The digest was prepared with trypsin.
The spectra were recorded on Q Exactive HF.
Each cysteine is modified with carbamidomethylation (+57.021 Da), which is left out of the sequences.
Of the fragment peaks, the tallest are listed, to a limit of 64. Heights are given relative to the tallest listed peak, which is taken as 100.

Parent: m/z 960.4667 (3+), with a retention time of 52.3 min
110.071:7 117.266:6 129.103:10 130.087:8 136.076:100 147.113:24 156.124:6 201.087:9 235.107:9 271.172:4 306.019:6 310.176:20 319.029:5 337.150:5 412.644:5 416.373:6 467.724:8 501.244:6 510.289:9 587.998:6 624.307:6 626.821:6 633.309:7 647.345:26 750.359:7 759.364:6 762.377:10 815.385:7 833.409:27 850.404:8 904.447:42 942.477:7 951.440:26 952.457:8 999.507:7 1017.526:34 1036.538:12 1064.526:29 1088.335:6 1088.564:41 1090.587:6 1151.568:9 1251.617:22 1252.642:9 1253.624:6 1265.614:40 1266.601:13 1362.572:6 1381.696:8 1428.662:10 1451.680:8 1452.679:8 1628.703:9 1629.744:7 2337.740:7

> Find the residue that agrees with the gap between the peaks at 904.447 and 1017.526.
Between the peaks lies a gap of 113.079, matching leucine or isoleucine (L/I), for which the residue mass is 113.084.

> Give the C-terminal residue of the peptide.
Lysine, i.e. K.

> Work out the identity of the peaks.
| m/z | ion |
|---|---|
| 110.071 | imm. H |
| 129.103 | y1-H2O |
| 130.087 | y1-NH3 |
| 136.076 | imm. Y |
| 147.113 | y1 |
| 201.087 | AE internal |
| 235.107 | YA internal |
| 310.176 | y2 |
| 467.724 | b9-NH3 2+ |
| 501.244 | HTVY internal |
| 510.289 | y4 |
| 624.307 | b13-H2O 2+ |
| 633.309 | b13 2+ |
| 647.345 | y5 |
| 750.359 | b15 2+ |
| 762.377 | y6 |
| 815.385 | y7-H2O |
| 833.409 | y7 |
| 850.404 | b8 |
| 904.447 | y8 |
| 951.440 | b9 |
| 999.507 | y9-H2O |
| 1017.526 | y9 |
| 1036.538 | a10 |
| 1064.526 | b10 |
| 1088.564 | y10 |
| 1151.568 | b11 |
| 1251.617 | y11 |
| 1265.614 | b13 |
| 1428.662 | b14 |
| 1451.680 | y13 |
| 1452.679 | y13 isotope |

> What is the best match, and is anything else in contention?
GDRVFTSSTISGGYAEYALAADHTVYK (confidence 99%)

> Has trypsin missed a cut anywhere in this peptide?
1: after R3.

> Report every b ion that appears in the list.
b8, b9, b10, b11, b13, b14 and b15.

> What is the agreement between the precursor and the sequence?
By calculation the m/z is 960.4664, which means an error of +0.3 ppm.

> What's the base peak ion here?
m/z 136.076 is identified as imm. Y, representing the immonium ion of tyrosine.